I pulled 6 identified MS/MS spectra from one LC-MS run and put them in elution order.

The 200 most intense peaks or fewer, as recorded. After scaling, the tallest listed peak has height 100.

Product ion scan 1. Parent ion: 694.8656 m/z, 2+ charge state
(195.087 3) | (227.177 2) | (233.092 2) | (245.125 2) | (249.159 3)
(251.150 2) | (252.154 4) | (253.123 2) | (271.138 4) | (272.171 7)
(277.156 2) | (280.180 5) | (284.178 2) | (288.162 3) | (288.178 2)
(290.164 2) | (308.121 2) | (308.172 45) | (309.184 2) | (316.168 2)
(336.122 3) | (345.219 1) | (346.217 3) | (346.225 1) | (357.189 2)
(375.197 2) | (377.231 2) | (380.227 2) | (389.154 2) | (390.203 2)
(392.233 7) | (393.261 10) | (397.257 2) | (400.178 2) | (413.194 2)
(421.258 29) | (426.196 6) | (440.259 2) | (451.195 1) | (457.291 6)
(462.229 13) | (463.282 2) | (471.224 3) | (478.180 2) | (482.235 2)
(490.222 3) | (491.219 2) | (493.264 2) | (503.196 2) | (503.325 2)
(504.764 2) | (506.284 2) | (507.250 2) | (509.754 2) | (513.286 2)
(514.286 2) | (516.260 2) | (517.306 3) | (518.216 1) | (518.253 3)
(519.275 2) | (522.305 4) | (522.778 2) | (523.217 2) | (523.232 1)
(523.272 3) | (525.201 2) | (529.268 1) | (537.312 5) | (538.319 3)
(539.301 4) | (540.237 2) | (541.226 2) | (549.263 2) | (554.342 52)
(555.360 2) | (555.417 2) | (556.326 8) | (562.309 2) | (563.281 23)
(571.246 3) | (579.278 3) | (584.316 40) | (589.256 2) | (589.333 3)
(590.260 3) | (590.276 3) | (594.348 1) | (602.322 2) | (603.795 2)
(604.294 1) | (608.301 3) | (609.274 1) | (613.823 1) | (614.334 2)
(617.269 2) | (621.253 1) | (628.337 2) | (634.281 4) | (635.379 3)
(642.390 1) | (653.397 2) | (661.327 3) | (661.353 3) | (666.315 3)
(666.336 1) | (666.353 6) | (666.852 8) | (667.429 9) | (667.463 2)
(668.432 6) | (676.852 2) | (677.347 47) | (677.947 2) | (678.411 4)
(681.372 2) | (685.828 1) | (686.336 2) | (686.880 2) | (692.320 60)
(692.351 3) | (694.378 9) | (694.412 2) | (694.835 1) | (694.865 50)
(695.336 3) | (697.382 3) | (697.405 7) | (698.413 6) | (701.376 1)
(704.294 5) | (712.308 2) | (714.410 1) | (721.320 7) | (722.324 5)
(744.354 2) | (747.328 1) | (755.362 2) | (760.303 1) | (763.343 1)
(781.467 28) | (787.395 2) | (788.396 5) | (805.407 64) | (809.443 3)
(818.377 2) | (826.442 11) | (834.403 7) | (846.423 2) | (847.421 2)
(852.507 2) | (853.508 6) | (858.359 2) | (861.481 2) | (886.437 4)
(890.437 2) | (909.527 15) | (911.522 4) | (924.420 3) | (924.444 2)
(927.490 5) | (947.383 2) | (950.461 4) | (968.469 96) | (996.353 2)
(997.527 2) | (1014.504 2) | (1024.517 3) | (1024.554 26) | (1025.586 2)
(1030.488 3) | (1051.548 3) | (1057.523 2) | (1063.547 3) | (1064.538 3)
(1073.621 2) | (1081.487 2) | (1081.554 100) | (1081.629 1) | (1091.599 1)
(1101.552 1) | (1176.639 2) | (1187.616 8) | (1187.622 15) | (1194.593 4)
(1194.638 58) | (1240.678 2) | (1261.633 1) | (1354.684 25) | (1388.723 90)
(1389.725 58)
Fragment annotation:
mz,ion
805.407,y7
968.469,y8 +Y
1081.554,y9 +L
1194.638,y10 +I
666.353,y11++ +H
195.087,b2 +GH
308.172,b3 +I
421.258,b4 +L
584.316,b5 +Y
787.395,y7-H2O
950.461,y8-H2O
1063.547,y9-H2O
290.164,b3-H2O
280.180,a3
393.261,a4
556.326,a5
694.865,parent++
1388.723,parent
227.177,internal-IL
249.159,internal-LY-CO
251.150,internal-HI
277.156,internal-LY
666.852,y11++ isotope
1389.725,parent isotope
Candidates:
  GHILYNKEDATK 0.99

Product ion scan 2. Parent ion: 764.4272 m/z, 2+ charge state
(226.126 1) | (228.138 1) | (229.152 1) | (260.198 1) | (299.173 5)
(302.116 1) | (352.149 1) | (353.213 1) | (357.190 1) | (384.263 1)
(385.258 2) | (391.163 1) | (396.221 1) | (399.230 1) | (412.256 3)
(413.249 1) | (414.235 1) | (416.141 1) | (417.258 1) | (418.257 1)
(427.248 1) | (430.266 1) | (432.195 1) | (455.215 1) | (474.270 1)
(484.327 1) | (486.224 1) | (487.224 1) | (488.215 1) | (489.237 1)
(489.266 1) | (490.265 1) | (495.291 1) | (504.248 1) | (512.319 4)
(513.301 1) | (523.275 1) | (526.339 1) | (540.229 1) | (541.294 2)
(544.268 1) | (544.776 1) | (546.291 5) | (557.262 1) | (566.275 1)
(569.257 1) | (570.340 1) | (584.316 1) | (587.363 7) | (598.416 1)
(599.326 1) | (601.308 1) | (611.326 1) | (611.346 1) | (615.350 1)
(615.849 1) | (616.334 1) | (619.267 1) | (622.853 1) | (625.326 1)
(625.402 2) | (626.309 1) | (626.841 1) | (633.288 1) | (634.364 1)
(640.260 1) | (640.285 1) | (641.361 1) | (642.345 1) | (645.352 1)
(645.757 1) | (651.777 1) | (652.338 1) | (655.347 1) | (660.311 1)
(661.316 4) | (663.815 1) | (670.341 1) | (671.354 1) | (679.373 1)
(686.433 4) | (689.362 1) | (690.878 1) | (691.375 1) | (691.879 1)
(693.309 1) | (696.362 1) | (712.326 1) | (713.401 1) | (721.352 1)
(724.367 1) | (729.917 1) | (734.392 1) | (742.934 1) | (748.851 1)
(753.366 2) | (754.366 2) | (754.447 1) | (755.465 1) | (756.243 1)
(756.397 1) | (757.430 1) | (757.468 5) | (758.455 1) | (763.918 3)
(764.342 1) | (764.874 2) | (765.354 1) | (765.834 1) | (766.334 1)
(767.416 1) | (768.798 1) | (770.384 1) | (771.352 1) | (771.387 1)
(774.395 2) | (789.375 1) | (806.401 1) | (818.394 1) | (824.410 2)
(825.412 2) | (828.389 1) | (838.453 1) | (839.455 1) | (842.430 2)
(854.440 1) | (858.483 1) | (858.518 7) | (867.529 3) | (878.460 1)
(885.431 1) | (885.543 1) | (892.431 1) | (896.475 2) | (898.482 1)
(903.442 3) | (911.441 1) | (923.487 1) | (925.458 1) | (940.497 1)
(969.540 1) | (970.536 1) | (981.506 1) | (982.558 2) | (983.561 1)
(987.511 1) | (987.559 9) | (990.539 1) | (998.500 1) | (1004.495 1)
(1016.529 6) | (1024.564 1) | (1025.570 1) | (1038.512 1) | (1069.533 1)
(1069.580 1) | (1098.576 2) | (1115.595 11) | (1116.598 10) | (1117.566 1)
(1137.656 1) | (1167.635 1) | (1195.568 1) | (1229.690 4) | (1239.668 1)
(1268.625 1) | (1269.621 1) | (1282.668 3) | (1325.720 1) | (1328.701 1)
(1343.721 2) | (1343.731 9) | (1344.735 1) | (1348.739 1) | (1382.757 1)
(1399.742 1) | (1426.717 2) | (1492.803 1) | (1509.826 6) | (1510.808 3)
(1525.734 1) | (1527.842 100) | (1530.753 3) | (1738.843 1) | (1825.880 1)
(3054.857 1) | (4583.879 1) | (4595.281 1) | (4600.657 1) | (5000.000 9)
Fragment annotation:
mz,ion
417.258,y3 +NKR
587.363,y5 +GL
686.433,y6 +V
757.468,y7 +A
858.518,y8 +T
987.559,y9 +E
1229.690,y11 +LE
615.350,y11++
1343.731,y12 +N
299.173,b3 +AIN
412.256,b4 +L
541.294,b5 +E
670.341,b6 +E
842.430,b8 +TA
570.340,y5-NH3
1325.720,y12-H2O
652.338,b6-H2O
824.410,b8-H2O
923.487,b9-H2O
384.263,a4
513.301,a5
642.345,a6
413.249,internal-GLNK
486.224,internal-NLEE
615.849,y11++ isotope
825.412,b8-H2O isotope
1344.735,y12 isotope
Candidates:
  AINLEETAVGLNKR 0.99
Likely also present: FNEIKAEVSSYLK [z=2] - y2 260.198, b3 391.163, b4 504.248, y8 896.475, y9 1024.564, y10 1137.656, b11 1268.625

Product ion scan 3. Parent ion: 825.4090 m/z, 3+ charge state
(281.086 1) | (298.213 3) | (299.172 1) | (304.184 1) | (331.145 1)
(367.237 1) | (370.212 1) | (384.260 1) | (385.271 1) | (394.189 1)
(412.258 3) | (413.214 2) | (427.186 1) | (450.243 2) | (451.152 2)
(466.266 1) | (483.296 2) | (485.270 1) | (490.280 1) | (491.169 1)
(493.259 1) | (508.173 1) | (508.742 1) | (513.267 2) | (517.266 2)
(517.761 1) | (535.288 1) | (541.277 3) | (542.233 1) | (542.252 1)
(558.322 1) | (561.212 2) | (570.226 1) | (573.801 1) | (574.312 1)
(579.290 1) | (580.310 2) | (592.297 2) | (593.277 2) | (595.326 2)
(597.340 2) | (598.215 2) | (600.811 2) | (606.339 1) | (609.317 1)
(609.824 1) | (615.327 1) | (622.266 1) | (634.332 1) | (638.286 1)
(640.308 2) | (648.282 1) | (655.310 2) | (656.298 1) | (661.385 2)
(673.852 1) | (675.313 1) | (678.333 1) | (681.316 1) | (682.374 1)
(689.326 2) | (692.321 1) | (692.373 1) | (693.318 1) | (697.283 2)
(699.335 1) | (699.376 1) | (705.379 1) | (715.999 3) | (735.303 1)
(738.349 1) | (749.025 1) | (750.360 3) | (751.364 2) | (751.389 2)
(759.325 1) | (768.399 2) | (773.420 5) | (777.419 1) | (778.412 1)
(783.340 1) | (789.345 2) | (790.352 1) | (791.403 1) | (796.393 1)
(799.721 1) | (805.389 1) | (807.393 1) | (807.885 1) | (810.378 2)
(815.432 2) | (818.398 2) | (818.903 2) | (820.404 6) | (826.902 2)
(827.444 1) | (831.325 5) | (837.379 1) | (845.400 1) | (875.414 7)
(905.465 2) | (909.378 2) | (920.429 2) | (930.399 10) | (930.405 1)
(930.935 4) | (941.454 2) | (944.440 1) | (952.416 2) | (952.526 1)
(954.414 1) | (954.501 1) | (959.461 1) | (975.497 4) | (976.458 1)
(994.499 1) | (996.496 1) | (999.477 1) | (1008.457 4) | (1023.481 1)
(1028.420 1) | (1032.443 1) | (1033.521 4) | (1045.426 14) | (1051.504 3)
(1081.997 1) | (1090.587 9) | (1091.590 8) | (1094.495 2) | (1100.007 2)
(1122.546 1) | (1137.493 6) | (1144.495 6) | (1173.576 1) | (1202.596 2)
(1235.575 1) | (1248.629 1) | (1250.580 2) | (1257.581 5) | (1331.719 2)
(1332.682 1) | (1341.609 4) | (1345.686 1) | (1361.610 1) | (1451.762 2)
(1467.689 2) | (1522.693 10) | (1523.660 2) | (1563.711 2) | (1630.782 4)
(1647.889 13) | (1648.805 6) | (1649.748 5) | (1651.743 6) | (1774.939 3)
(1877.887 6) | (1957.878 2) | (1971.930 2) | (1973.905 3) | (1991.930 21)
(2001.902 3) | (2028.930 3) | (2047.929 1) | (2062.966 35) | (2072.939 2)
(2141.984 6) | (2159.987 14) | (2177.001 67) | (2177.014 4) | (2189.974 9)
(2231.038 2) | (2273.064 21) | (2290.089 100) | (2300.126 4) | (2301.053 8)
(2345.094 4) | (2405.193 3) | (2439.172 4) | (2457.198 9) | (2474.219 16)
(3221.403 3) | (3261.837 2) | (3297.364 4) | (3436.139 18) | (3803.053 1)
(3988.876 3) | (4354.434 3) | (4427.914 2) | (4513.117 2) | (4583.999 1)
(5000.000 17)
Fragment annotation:
mz,ion
413.214,y3 +HEK
542.252,y4 +E
831.325,y6 +C(cam)E
930.399,y7 +V
1045.426,y8 +D
1144.495,y9 +V
1257.581,y10 +I
693.318,y11++ +Q
1522.693,y12 +H
818.398,y13++ +I
875.414,y14++ +N
1877.887,y15 +Q
1991.930,y16 +N
2062.966,y17 +A
2177.001,y18 +N
2290.089,y19 +L
298.213,b3 +AIL
412.258,b4 +N
483.296,b5 +A
597.340,b6 +N
952.526,b9 +QNI
609.317,b11++ +HQ
930.935,y15-NH3++
1973.905,y16-H2O
1023.481,y17-NH3++
2159.987,y18-NH3
2273.064,y19-NH3
466.266,b5-NH3
580.310,b6-NH3
600.811,b11-NH3++
384.260,a4
2474.219,parent
299.172,internal-LNA
609.824,b11++ isotope
818.903,y13++ isotope
Candidates:
  AILNANQNIHQIVDVC(cam)EEHEK 0.99

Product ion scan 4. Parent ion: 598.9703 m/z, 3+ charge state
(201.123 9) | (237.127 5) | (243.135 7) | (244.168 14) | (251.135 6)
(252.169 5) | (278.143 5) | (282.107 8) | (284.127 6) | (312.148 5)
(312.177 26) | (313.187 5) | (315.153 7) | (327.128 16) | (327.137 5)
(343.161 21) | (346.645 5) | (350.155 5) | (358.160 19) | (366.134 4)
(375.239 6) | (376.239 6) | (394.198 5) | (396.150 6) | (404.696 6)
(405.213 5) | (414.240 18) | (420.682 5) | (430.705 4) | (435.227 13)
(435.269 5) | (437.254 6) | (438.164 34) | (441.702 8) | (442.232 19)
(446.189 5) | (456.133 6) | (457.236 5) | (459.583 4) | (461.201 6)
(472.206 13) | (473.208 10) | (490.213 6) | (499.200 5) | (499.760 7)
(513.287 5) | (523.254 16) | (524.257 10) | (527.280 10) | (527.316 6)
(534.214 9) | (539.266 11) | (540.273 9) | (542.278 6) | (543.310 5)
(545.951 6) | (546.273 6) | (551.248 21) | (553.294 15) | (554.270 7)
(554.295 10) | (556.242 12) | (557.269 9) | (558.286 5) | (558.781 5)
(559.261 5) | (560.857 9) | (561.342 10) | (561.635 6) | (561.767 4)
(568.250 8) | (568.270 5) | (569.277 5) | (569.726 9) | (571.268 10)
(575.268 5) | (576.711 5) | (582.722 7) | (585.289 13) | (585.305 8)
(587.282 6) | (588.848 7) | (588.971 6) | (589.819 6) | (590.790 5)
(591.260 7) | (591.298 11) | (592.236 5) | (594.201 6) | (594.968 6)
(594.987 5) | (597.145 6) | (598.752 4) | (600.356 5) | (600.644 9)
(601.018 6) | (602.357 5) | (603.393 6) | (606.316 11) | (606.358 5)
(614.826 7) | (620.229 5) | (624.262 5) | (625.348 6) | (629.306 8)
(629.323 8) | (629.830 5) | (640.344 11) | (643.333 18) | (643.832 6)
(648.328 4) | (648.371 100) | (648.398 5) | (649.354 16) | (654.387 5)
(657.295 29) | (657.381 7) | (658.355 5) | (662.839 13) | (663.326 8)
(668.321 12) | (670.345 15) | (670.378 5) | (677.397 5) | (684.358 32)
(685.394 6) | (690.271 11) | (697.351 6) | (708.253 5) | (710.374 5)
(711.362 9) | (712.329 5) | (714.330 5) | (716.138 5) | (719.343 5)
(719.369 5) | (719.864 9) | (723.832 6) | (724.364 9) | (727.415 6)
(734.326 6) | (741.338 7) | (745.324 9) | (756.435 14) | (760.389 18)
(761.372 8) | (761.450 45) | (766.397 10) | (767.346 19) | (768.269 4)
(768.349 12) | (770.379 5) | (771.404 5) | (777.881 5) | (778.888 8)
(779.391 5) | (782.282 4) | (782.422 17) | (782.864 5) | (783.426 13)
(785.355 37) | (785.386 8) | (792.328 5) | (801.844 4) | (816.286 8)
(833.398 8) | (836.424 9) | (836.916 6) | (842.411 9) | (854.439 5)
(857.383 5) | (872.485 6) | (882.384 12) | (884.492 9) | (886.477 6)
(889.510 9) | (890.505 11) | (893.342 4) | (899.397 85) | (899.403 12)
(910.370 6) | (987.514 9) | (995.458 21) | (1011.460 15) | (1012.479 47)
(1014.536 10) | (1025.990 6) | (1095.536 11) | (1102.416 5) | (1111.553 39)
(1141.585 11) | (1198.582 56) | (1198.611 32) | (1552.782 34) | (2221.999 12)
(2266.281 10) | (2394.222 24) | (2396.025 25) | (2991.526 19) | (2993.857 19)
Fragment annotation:
mz,ion
312.177,y2 +HR
556.242,y4 +ED
657.295,y5 +T
785.355,y6 +Q
899.397,y7 +N
1012.479,y8 +I
1111.553,y9 +V
662.839,y11++ +NV
719.369,y12++ +L
1552.782,y13 +D
243.135,b2 +LE
358.160,b3 +D
585.289,b5 +LN
684.358,b6 +V
767.346,y6-H2O
882.384,y7-NH3
995.458,y8-NH3
710.374,y12-H2O++
568.250,b5-NH3
766.397,b7-NH3
313.187,internal-NVV
343.161,internal-DLN
442.232,internal-DLNV
472.206,internal-EDLN
719.864,y12++ isotope
768.349,y6-H2O isotope
Candidates:
  LEDLNVVINQTEDHR 0.99

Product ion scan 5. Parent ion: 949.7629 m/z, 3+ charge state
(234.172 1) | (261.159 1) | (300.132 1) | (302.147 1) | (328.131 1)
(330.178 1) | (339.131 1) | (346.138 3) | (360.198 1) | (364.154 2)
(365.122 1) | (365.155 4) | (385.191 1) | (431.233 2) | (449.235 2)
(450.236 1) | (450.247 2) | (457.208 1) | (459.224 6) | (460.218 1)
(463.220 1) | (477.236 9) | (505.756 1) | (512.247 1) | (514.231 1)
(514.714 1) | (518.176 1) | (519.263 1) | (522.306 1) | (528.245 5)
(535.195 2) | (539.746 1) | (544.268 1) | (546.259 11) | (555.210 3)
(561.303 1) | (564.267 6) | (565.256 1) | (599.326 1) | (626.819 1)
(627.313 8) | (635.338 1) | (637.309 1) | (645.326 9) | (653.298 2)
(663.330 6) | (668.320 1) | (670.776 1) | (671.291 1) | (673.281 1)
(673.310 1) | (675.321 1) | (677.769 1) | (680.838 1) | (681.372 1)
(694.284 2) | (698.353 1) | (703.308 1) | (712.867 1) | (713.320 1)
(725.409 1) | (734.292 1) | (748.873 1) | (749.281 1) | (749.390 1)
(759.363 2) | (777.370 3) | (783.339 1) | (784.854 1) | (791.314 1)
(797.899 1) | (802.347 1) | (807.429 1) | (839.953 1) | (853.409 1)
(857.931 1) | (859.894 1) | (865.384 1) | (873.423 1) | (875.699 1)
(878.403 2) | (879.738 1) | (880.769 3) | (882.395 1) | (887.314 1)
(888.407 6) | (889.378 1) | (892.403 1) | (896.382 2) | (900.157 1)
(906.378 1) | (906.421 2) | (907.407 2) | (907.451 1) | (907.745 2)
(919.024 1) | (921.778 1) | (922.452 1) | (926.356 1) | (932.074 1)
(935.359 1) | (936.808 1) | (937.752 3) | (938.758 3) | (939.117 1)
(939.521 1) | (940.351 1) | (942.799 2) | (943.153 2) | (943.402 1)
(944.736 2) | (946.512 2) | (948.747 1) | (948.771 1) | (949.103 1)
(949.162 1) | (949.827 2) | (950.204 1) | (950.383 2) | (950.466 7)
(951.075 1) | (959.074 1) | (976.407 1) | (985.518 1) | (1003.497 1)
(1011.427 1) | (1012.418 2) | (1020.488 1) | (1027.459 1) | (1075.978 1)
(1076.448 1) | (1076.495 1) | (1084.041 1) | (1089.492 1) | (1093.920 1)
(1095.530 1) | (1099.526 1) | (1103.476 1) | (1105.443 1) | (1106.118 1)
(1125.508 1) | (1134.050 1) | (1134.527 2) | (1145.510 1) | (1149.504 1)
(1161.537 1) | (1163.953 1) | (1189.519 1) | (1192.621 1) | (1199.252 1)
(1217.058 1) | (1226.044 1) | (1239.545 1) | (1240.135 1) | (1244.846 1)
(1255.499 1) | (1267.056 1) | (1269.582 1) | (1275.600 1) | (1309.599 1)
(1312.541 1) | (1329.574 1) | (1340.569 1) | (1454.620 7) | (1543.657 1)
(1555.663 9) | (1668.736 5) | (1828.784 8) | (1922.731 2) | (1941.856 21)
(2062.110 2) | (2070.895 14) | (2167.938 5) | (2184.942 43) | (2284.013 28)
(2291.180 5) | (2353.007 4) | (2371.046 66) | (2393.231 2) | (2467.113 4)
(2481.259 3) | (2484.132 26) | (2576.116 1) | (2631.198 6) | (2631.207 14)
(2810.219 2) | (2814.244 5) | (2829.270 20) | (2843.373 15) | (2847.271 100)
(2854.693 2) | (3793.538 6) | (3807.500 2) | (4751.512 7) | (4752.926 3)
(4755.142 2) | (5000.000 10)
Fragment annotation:
mz,ion
653.298,y5
896.382,y7 +NE
1011.427,y8 +D
1239.545,y10 +DI
1340.569,y11 +T
1454.620,y12 +N
1555.663,y13 +T
1668.736,y14 +L
1828.784,y15 +C(cam)
1941.856,y16 +L
2070.895,y17 +E
2184.942,y18 +N
2284.013,y19 +V
2371.046,y20 +S
2484.132,y21 +L
2631.198,y22 +F
364.154,b3 +ESF
477.236,b4 +L
564.267,b5 +S
663.330,b6 +V
777.370,b7 +N
906.421,b8 +E
2576.116,b22
906.378,y15-NH3++
1027.459,y17-NH3++
2167.938,y18-NH3
2353.007,y20-H2O
2467.113,y21-NH3
346.138,b3-H2O
459.224,b4-H2O
546.259,b5-H2O
645.326,b6-H2O
759.363,b7-H2O
888.407,b8-H2O
889.378,b8-NH3
1161.537,b10-H2O
1275.600,b11-NH3
635.338,a6
2847.271,parent
261.159,internal-FL
Candidates:
  ESFLSVNELC(cam)LTNTDIDNEHDEPR 0.99

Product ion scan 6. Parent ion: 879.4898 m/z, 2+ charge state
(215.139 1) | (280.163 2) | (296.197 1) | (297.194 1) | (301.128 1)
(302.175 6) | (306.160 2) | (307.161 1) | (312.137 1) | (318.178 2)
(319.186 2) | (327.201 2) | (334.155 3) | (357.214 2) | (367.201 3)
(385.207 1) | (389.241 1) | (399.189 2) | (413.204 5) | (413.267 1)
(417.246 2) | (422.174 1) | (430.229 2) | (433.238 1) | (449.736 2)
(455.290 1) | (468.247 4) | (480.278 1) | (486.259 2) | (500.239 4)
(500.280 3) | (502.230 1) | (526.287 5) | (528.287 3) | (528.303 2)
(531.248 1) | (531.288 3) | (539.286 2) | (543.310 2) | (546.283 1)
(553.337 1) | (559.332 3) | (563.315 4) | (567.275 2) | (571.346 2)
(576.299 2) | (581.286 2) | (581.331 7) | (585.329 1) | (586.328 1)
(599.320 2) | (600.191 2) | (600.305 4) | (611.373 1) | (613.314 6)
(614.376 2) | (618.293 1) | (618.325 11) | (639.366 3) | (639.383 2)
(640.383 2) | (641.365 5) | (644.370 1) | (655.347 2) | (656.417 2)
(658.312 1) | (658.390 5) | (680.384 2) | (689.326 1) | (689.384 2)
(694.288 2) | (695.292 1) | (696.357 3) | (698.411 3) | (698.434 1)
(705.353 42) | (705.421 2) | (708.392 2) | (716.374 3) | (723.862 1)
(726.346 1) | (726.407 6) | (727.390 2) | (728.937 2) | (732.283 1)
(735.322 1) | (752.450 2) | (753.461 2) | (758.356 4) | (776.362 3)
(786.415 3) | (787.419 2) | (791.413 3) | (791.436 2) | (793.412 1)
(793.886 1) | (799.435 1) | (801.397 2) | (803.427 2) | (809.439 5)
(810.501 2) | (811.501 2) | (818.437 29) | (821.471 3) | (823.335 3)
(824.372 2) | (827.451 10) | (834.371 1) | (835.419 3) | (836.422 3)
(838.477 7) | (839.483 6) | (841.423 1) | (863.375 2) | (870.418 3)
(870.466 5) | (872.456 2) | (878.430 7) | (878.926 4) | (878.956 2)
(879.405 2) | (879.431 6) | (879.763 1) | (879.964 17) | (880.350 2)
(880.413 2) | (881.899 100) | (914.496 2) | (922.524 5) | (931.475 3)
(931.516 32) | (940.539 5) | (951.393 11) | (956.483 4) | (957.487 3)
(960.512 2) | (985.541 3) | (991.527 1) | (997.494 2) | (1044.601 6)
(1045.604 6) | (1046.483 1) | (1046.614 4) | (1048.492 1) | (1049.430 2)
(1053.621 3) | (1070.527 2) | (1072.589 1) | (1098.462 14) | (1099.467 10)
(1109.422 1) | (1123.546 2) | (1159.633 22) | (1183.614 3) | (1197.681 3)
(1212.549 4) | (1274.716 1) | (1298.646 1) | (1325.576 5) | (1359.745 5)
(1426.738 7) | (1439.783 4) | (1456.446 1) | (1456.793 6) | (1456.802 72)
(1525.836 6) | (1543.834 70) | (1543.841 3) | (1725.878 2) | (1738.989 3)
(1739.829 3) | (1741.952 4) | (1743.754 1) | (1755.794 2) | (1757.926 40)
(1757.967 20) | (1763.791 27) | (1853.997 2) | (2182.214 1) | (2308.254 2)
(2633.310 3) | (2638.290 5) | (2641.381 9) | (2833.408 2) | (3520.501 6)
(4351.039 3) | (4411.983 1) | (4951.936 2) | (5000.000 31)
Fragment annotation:
mz,ion
417.246,y3 +LER
531.288,y4 +N
618.325,y5 +S
705.353,y6 +S
818.437,y7 +I
931.516,y8 +L
1044.601,y9 +I
1159.633,y10 +D
1359.745,y12 +SI
680.384,y12++
1456.802,y13 +P
1543.834,y14 +S
215.139,b2 +TI
302.175,b3 +S
486.259,b5 +PS
827.451,b8 +IDI
940.539,b9 +L
1053.621,b10 +I
600.305,y5-H2O
914.496,y8-NH3
1439.783,y13-NH3
1525.836,y14-H2O
468.247,b5-H2O
581.331,b6-H2O
696.357,b7-H2O
809.439,b8-H2O
922.524,b9-H2O
1757.967,parent
385.207,internal-ISPS
413.204,internal-PSID
455.290,internal-IDIL
526.287,internal-PSIDI
1045.604,y9 isotope
1046.614,y9 2nd isotope
Candidates:
  TISPSIDILISSNLER 0.99

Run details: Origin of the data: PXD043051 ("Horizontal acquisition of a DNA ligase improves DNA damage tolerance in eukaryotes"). The specimen is from Adineta vaga. Sample conditions: material: whole animal soluble protein extract. Proteins were digested with trypsin. Mass spectrometer used: timsTOF Pro.